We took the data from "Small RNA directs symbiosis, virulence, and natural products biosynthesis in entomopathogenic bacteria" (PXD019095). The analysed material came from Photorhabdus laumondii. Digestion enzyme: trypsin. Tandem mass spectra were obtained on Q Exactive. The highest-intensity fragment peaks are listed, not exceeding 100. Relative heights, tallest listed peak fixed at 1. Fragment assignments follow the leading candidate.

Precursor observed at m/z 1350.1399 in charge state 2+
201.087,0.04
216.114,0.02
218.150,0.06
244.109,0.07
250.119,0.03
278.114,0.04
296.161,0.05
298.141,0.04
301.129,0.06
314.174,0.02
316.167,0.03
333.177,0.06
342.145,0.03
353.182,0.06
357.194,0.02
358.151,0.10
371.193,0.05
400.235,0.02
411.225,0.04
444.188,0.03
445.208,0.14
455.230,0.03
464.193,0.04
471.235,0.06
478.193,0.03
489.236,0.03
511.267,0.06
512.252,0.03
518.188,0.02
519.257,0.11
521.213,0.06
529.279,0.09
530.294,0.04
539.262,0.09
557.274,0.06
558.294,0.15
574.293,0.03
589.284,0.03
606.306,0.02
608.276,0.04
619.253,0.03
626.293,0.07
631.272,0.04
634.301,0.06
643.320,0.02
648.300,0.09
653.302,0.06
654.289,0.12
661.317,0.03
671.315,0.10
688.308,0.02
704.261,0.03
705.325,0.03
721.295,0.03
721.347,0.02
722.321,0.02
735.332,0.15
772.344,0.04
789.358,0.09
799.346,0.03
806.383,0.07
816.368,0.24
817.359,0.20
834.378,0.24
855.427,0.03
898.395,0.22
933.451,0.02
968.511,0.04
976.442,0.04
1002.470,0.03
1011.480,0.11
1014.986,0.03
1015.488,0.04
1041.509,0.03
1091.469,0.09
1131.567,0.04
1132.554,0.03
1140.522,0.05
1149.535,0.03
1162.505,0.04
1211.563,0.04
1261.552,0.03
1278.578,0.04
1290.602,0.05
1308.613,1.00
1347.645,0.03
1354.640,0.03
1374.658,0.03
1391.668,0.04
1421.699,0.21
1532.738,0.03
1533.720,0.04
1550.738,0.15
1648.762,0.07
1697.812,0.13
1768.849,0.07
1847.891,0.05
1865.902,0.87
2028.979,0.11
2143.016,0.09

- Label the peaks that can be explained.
  218.15 is y2+, 333.18 is y3+, 519.26 is y4+, 648.30 is y5+, 735.33 is y6+, 898.40 is y7+, 1011.48 is y8+, 1140.52 is y9+, 1211.56 is y10+, 1308.61 is y11+, 1421.70 is y12+, 1550.74 is y13+, 1697.81 is y14+, 1768.85 is y15+, 1865.90 is y16+, 933.45 is y16++, 2028.98 is y17+, 1014.99 is y17++, 2143.02 is y18+, 201.09 is b2+, 314.17 is b3+, 371.19 is b4+, 557.27 is b5+, 671.32 is b6+, 834.38 is b7+, 1002.47 is b9+, 1149.54 is b10+, 1278.58 is b11+, 1391.67 is b12+, 631.27 is y5-NH3+, 1290.60 is y11-H2O+, 1532.74 is y13-H2O+, 1533.72 is y13-NH3+, 1847.89 is y16-H2O+, 296.16 is b3-H2O+, 353.18 is b4-H2O+, 539.26 is b5-H2O+, 653.30 is b6-H2O+, 654.29 is b6-NH3+, 816.37 is b7-H2O+, 817.36 is b7-NH3+, 1261.55 is b11-NH3+, 529.28 is a5+, 643.32 is a6+, 806.38 is a7+, 216.11 is int GW-CO, 244.11 is int GW, 250.12 is int NY-CO, 278.11 is int NY, 298.14 is int PAE, 301.13 is int WN, 316.17 is int PAF, 357.19 is int LGW, 358.15 is int GWN, 411.23 is int EIPA, 445.21 is int PAFE, 464.19 is int WNY, 471.24 is int LGWN, 518.19 is int SEWD, 521.21 is int GWNY, 558.29 is int PAFEI, 574.29 is int PAEIY, 661.32 is int PAEIYS, 1015.49 is y17++ 13C

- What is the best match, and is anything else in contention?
  EALGWNYPAFEIPAEIYSEWDAK
Probability correct: 99%
Competing matches: -

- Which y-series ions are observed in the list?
  y2, y3, y4, y5, y6, y7, y8, y9, y10, y11, y12, y13, y14, y15, y16, y17 and y18.

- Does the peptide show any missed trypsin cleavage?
  Zero missed sites.